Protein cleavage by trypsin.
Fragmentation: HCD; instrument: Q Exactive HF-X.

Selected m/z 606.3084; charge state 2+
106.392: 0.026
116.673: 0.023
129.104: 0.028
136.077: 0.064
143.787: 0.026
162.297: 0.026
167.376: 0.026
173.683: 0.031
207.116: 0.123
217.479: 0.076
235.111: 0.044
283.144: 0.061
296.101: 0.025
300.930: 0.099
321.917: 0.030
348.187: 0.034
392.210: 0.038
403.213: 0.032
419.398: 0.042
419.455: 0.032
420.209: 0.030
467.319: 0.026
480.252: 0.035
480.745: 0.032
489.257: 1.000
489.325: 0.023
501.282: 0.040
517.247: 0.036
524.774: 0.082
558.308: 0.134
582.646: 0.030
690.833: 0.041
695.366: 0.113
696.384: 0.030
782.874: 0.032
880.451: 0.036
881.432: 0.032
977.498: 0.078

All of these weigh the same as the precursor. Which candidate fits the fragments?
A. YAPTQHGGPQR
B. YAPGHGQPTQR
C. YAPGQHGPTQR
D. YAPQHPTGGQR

C; YAPGQHGPTQR.

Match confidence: 0.99
Identified fragments: 489.257 is y9^2 | 558.308 is y5 | 207.116 is a2 | 695.366 is y6 | 524.774 is y10^2 | 977.498 is y9 | 136.077 is Y immonium | 283.144 is internal PGQ | 235.111 is b2 | 501.282 is y4 | 517.247 is b5 | 880.451 is y8 | 480.252 is y9-18^2 | 348.187 is y6^2 | 403.213 is y7-18^2 | 480.745 is y9-17^2